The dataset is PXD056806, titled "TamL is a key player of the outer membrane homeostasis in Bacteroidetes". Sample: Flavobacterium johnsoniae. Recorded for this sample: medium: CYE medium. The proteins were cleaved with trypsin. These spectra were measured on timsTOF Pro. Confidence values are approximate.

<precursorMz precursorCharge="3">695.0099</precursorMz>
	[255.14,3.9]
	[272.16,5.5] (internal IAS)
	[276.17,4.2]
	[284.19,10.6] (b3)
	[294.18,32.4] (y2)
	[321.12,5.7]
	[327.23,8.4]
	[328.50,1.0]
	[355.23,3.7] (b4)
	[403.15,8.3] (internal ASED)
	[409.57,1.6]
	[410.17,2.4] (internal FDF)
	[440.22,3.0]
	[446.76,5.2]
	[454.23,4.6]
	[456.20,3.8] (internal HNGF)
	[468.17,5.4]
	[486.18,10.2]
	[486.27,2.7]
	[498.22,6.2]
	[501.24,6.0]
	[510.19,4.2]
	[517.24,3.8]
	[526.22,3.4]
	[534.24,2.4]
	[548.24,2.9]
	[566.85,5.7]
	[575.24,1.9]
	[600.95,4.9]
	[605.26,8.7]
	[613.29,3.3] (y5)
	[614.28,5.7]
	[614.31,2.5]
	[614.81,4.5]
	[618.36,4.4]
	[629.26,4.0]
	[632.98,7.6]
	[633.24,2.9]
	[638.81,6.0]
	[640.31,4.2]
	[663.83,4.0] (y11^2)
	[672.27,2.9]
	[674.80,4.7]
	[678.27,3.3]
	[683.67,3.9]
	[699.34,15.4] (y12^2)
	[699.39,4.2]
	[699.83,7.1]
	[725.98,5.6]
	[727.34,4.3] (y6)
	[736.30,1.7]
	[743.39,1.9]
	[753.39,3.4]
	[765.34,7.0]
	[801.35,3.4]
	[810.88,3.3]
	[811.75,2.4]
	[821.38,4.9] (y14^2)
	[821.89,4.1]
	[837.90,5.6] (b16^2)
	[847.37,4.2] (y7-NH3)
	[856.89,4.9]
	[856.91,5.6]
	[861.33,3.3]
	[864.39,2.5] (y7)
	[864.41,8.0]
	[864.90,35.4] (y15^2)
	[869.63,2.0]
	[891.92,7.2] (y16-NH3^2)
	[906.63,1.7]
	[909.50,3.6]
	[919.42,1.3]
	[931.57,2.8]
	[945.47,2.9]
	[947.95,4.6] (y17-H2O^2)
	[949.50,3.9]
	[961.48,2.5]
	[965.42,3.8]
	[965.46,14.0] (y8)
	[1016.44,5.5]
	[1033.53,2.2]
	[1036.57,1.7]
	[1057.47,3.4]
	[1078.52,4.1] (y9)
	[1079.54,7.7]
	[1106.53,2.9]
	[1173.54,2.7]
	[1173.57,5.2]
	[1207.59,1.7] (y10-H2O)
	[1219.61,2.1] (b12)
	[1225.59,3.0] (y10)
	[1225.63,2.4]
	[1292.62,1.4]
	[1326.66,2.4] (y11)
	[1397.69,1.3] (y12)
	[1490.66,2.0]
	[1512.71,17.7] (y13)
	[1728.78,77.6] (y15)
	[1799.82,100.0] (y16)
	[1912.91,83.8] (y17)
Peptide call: AVIASEDATFLTHNGFDFK
Match confidence: 99%
Competing matches: none
Mods: none; Theoretical neutral mass: 2082.0058 Da; Backbone bonds with an ion: 15 of 18; Protein match: Biosynthetic peptidoglycan transglycosylase (mtgA, A0A1M5TH98); Organism: Flavobacterium johnsoniae